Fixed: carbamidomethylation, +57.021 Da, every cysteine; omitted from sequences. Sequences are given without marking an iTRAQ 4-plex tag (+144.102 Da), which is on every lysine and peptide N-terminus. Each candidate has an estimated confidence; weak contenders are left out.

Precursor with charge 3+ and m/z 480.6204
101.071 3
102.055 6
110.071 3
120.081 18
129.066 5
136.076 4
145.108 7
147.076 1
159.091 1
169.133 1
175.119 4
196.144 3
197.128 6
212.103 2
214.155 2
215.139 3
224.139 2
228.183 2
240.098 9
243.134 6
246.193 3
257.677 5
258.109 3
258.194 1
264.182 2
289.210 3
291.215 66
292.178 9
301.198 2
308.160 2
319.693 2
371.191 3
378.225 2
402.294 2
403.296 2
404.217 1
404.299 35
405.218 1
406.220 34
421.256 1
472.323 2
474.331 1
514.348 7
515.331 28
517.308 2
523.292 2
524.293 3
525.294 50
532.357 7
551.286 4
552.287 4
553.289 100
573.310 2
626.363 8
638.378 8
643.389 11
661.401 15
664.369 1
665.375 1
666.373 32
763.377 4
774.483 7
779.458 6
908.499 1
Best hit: FNFIIEQIK
P(correct): 0.99
Other possibilities: none
Mods: only the fixed ones | Chemical formula: C64[13C]6H110N14[15N]2O16 | Calculated mass: 1438.8428 Da | Matched intensity: 83% | Bonds covered: 8 of 8 | Taxon: Mus musculus | Neutral mass: 1438.839 Da
Peak annotations: b3 (553.289) | y1 (291.215) | a3 (525.294) | y2 (404.299) | b2 (406.220) | b4 (666.373) | y3-NH3 (515.331) | immonium F (120.081) | y4 (661.401) | y4-H2O (643.389) | int EQ-H2O (240.098) | b1 (292.178) | a4 (638.378) | y3 (532.357) | cleaved tag (145.108) | y3-H2O (514.348) | y5 (774.483) | int IE (243.134) | b5 (779.458) | immonium E (102.055) | immonium Q (101.071) | int IE-CO (215.139) | int EQ (258.109) | int IEQ (371.191) | a2 (378.225) | a1 (264.182) | b6 (908.499)

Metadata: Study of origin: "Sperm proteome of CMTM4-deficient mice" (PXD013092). Taxonomy: Mus musculus. Recorded for this sample: material: sperm; itraq mix: Cmtm4 knockout and wild type. The peptides result from digestion with trypsin. Data were collected on Q Exactive.